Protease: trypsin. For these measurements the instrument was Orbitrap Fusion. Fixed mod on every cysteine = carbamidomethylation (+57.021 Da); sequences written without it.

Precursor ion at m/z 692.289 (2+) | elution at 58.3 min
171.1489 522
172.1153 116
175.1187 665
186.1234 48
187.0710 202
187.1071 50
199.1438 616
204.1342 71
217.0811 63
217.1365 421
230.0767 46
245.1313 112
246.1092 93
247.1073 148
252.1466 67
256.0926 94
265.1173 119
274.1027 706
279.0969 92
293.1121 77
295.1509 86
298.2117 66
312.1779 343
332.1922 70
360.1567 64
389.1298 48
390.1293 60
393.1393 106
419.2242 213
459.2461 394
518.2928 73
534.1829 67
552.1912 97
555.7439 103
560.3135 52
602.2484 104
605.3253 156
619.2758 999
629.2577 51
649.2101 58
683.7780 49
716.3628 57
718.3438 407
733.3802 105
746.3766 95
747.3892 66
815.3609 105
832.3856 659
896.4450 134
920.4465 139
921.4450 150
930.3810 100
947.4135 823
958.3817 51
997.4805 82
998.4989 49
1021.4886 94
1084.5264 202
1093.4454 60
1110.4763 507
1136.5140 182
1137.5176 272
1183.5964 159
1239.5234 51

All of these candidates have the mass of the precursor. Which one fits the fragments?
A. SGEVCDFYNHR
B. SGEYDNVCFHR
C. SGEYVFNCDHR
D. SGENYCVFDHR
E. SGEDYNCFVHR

Option: B; peptide: SGEYDNVCFHR. Count of matched b and y ions: 6 for A, 12 for B, 7 for C, 6 for D and 10 for E.

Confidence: 0.99
Annotation: 619.2758 = y4; 947.4135 = y7; 274.1027 = b3; 175.1187 = y1; 832.3856 = y6; 1110.4763 = y8; 718.3438 = y5; 459.2461 = y3; 312.1779 = y2; 187.0710 = GE internal; 265.1173 = EY-CO internal; 393.1393 = YDN internal; 815.3609 = y6-NH3; 602.2484 = y4-NH3; 555.7439 = y8(2+); 930.3810 = y7-NH3; 552.1912 = b5; 256.0926 = b3-H2O; 246.1092 = a3; 279.0969 = YD internal; 295.1509 = y2-NH3; 293.1121 = EY internal; 534.1829 = b5-H2O; 1093.4454 = y8-NH3; 649.2101 = b6-NH3; 1239.5234 = y9; 683.7780 = p-NH3(2+); 230.0767 = DN internal
Likely interfering peptide: VVVSTYQSVSGAGK [z=2] - 199.1438 = b2; 204.1342 = y2; 298.2117 = b3; 332.1922 = y4; 419.2242 = y5; 518.2928 = y6; 605.3253 = y7; 733.3802 = y8; 896.4450 = y9; 1084.5264 = y11; 1183.5964 = y12